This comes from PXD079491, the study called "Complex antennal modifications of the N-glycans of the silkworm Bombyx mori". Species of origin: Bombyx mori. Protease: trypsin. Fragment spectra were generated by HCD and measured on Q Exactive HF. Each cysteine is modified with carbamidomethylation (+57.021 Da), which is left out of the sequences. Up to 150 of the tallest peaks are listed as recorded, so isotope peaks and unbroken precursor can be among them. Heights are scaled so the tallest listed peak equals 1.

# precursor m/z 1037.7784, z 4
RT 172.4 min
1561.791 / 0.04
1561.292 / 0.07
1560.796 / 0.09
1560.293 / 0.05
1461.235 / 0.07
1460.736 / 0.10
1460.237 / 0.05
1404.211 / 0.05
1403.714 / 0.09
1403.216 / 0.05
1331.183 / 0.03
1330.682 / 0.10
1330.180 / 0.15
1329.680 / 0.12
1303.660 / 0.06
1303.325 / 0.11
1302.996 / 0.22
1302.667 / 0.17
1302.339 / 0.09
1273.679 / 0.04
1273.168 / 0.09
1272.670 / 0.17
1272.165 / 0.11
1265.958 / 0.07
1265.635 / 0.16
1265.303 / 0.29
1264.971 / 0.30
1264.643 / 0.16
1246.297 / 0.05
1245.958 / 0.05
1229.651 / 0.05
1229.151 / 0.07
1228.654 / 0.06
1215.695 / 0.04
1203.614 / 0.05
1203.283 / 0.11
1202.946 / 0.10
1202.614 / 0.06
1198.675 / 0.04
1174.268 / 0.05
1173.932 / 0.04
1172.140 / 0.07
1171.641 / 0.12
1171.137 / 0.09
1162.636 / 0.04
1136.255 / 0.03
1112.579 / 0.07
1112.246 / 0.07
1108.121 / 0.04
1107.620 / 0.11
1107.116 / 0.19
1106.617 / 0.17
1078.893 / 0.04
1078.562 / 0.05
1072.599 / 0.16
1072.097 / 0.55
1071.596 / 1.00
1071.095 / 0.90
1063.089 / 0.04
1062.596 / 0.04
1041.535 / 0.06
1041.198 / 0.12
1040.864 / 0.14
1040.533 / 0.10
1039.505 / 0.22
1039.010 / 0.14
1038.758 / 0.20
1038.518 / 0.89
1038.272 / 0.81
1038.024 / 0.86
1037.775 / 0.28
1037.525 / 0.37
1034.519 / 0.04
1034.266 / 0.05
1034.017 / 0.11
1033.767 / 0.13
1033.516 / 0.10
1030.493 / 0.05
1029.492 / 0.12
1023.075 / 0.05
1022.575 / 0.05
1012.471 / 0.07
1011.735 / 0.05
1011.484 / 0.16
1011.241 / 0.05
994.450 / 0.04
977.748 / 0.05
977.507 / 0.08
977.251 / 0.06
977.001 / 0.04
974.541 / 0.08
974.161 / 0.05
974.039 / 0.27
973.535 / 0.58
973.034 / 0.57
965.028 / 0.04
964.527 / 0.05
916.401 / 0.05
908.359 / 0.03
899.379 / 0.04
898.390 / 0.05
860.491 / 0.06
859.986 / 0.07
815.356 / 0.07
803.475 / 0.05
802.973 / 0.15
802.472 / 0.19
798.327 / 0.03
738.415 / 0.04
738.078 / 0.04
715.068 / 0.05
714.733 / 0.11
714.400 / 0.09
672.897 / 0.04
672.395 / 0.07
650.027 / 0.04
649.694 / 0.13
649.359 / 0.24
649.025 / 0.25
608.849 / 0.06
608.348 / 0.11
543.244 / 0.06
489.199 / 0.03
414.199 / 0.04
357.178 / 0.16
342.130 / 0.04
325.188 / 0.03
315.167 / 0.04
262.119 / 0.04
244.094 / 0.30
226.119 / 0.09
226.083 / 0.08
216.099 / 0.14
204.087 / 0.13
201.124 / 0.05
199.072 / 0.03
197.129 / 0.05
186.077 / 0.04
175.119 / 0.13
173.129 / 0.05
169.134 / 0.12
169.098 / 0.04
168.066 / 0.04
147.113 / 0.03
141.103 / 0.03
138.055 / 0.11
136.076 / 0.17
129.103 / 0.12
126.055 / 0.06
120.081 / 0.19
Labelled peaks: y(18)++ isotope 1071.596, y(18)++ 1071.095, precursor++++ 3rd isotope 1038.518, precursor++++ isotope 1038.024, precursor++++ 2nd isotope 1038.272, y(16)++ isotope 973.535, y(16)++ 973.034, y(18)++ 2nd isotope 1072.097, b(2)+ 244.094, y(34)+++ isotope 1264.971, y(34)+++ 2nd isotope 1265.303, precursor++++ 1037.775, y(16)++ 2nd isotope 974.039, y(16)+++ 649.025, y(16)+++ isotope 649.359, y(35)+++ 2nd isotope 1302.996, y(19)++ isotope 1107.116, y(13)++ 802.472, imm(F) 120.081, y(35)+++ isotope 1302.667, y(19)++ 1106.617, y(22)++ isotope 1272.670, y(18)++ 3rd isotope 1072.599, y(34)+++ 3rd isotope 1265.635, y(34)+++ 1264.643, b(3)+ 357.178, b(10)-H2O+ 1011.484, y(13)++ isotope 802.973, y(23)++ isotope 1330.180, a(2)+ 216.099, y(27)+++ isotope 1040.864, precursor-NH3++++ isotope 1033.767, y(16)+++ 2nd isotope 649.694, y(1)+ 175.119, b(10)+ 1029.492, y(27)+++ 2nd isotope 1041.198, y(20)++ isotope 1171.641, internal-PV-CO 169.134, y(23)++ 1329.680, y(35)+++ 3rd isotope 1303.325, y(22)++ 1272.165, y(18)+++ isotope 714.733, y(19)++ 2nd isotope 1107.620, y(32)+++ 2nd isotope 1203.283, y(10)++ 608.348, precursor-NH3++++ 2nd isotope 1034.017, y(25)++ isotope 1460.736, y(32)+++ isotope 1202.946, y(23)++ 2nd isotope 1330.682, y(27)+++ 1040.533, precursor-NH3++++ 1033.516, y(22)++ 2nd isotope 1273.168, y(20)++ 1171.137, y(24)++ isotope 1403.714, y(18)+++ 714.400, y(27)++ isotope 1560.796, y(35)+++ 1302.339, y(35)++++ 2nd isotope 977.507, y(16)++ 3rd isotope 974.541, b(2)-H2O+ 226.083, b(8)+ 815.356, y(21)++ isotope 1229.151, y(14)++ 859.986, y(25)++ 2nd isotope 1461.235, y(11)++ 672.395, y(20)++ 2nd isotope 1172.140, y(27)++ 2nd isotope 1561.292, y(35)++++ isotope 977.251, y(21)++ 1228.654, y(10)++ isotope 608.849, y(32)+++ 1202.614, y(27)+++ 3rd isotope 1041.535, y(14)++ isotope 860.491, b(5)+ 543.244, y(24)++ 1403.216, internal-PV 197.129, y(27)++ 1560.293, internal-IS-CO 173.129, y(13)++ 2nd isotope 803.475, internal-IS 201.124, y(21)++ 2nd isotope 1229.651, y(16)-NH3++ 964.527, y(17)++ isotope 1023.075, y(25)++ 1460.237, y(32)+++ 3rd isotope 1203.614, y(24)++ 2nd isotope 1404.211, precursor-NH3++++ 3rd isotope 1034.266, y(17)++ 1022.575, y(18)+++ 2nd isotope 715.068, b(10)+ isotope 1030.493, b(9)-H2O+ 898.390, b(9)+ 916.401, internal-AP 169.098, b(9)-NH3+ 899.379, y(22)++ 3rd isotope 1273.679, y(16)-NH3++ isotope 965.028, internal-PED 342.130, y(11)++ isotope 672.897, y(19)+++ isotope 738.415, y(19)+++ 738.078, y(19)++ 3rd isotope 1108.121, y(10)+ 1215.695, y(16)+++ 3rd isotope 650.027, y(35)++++ 977.001, b(4)+ 414.199, y(27)++ 3rd isotope 1561.791, internal-SLN 315.167, internal-NF 262.119, internal-AP-CO 141.103, y(23)++ 3rd isotope 1331.183, b(8)-NH3+ 798.327, internal-PEDF 489.199
Candidates:
1. NELGESNATISLNFDSDEAPVPEDFIKPTFTERPVIR | 99%
Mods: none; Calculated monoisotopic mass: 4147.0386 Da; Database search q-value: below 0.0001; Order not fixed by the main ion series: N1-E2, S6-A8, S11-L12, P22-E23, F25-I26, P28-I36